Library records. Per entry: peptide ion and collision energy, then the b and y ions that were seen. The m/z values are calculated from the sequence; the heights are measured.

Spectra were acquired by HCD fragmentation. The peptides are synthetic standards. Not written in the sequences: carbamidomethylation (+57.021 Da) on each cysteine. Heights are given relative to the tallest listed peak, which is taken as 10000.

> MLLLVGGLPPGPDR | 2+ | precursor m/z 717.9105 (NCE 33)
m=175.119 h=900 y1
m=245.132 h=5000 b2
m=358.216 h=5898 b3
m=387.199 h=100 y3
m=444.220 h=400 y4
m=471.300 h=1400 b4
m=541.273 h=700 y5
m=570.368 h=300 b5
m=638.326 h=8501 y6
m=684.411 h=600 b7
m=751.410 h=500 y7
m=797.495 h=200 b8
m=808.431 h=1899 y8
m=865.453 h=10000 y9
m=964.521 h=5400 y10
m=1077.605 h=2100 y11
m=1190.689 h=700 y12

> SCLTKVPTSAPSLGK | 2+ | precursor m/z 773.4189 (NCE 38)
m=147.113 h=1100 y1
m=204.134 h=3101 y2
m=248.070 h=8599 b2
m=317.218 h=2100 y3
m=361.154 h=2800 b3
m=404.250 h=1200 y4
m=429.240 h=100 y9^2
m=462.202 h=2800 b4
m=501.303 h=10000 y5
m=572.340 h=1000 y6
m=590.297 h=400 b5
m=659.372 h=1100 y7
m=689.365 h=3401 b6
m=760.420 h=800 y8
m=857.473 h=7002 y9
m=956.541 h=1600 y10
m=1045.535 h=600 b10
m=1084.636 h=500 y11
m=1185.684 h=500 y12

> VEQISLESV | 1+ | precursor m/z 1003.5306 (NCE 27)
m=205.118 h=200 y2
m=229.118 h=1100 b2
m=334.161 h=500 y3
m=357.177 h=10000 b3
m=447.245 h=300 y4
m=470.261 h=3601 b4
m=534.277 h=1100 y5
m=557.293 h=3601 b5
m=647.361 h=1100 y6
m=670.377 h=2900 b6
m=775.420 h=800 y7
m=799.420 h=4900 b7
m=886.452 h=1899 b8

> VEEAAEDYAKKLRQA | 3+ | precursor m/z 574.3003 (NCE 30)
m=218.114 h=123 y2
m=229.118 h=3579 b2
m=358.161 h=494 b3
m=374.215 h=247 y3
m=487.299 h=370 y4
m=489.298 h=741 y8^2
m=546.812 h=494 y9^2
m=611.333 h=1111 y10^2
m=615.394 h=617 y5
m=646.852 h=2346 y11^2
m=682.370 h=3704 y12^2
m=743.489 h=370 y6
m=746.891 h=10000 y13^2
m=752.394 h=123 b13^2
m=811.413 h=3950 y14^2
m=814.526 h=370 y7
m=816.423 h=123 b14^2
m=977.589 h=247 y8
m=1092.616 h=247 y9

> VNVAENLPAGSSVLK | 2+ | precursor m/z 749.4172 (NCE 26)
m=147.113 h=300 y1
m=214.119 h=4700 b2
m=260.197 h=300 y2
m=313.187 h=2300 b3
m=384.224 h=800 b4
m=446.297 h=200 y4
m=513.267 h=600 b5
m=533.329 h=200 y5
m=590.351 h=500 y6
m=627.310 h=600 b6
m=642.862 h=400 y13^2
m=661.388 h=300 y7
m=699.883 h=100 y14^2
m=740.394 h=1801 b7
m=758.441 h=10000 y8
m=871.525 h=1500 y9
m=985.568 h=2700 y10
m=1114.610 h=2600 y11
m=1185.647 h=3501 y12
m=1284.716 h=800 y13

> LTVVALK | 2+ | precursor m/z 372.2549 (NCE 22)
m=147.113 h=400 y1
m=215.139 h=3301 b2
m=260.197 h=600 y2
m=265.189 h=200 y5^2
m=315.713 h=100 y6^2
m=331.234 h=1100 y3
m=430.302 h=2200 y4
m=484.313 h=200 b5
m=529.371 h=10000 y5
m=630.419 h=7598 y6

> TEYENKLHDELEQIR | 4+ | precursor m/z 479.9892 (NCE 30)
m=175.119 h=4299 y1
m=231.098 h=7202 b2
m=288.203 h=5000 y2
m=394.161 h=900 b3
m=416.262 h=10000 y3
m=420.523 h=200 b10^3
m=465.584 h=300 y11^3
m=501.232 h=600 b12^3
m=520.262 h=1899 y8^2
m=523.203 h=300 b4
m=545.304 h=8301 y4
m=562.953 h=6499 y13^3
m=565.759 h=2500 b9^2
m=576.804 h=1100 y9^2
m=605.967 h=900 y14^3
m=630.281 h=4700 b10^2
m=640.852 h=1500 y10^2
m=658.388 h=3101 y5
m=686.823 h=1100 b11^2
m=697.873 h=2900 y11^2
m=762.394 h=1899 y12^2
m=787.431 h=2300 y6
m=878.425 h=300 b7
m=902.458 h=2400 y7
m=1039.517 h=1200 y8

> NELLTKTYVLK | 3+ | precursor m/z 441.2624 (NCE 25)
m=147.113 h=1600 y1
m=244.093 h=1801 b2
m=260.197 h=1000 y2
m=261.668 h=200 y4^2
m=312.192 h=300 y5^2
m=357.177 h=700 b3
m=359.265 h=1100 y3
m=376.239 h=1000 y6^2
m=426.763 h=4900 y7^2
m=483.305 h=10000 y8^2
m=522.329 h=1300 y4
m=539.847 h=6802 y9^2
m=571.309 h=200 b5
m=604.368 h=2300 y10^2
m=623.376 h=2100 y5
m=751.471 h=800 y6
m=852.519 h=1400 y7
m=965.603 h=300 y8

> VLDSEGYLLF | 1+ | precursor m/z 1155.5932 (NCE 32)
m=166.086 h=300 y1
m=213.160 h=3899 b2
m=279.170 h=2200 y2
m=328.187 h=4399 b3
m=392.254 h=300 y3
m=415.219 h=1801 b4
m=544.261 h=2700 b5
m=601.283 h=5298 b6
m=612.339 h=1200 y5
m=764.346 h=10000 b7
m=877.430 h=3501 b8
m=990.514 h=500 b9

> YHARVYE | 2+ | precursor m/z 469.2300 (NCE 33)
m=148.060 h=800 y1
m=264.638 h=500 b4^2
m=301.130 h=3201 b2
m=311.124 h=700 y2
m=314.172 h=800 b5^2
m=372.167 h=200 b3
m=387.698 h=10000 y6^2
m=395.703 h=300 b6^2
m=528.268 h=500 b4
m=566.293 h=900 y4
m=627.336 h=700 b5
m=637.330 h=9600 y5
m=774.389 h=1801 y6
m=790.399 h=300 b6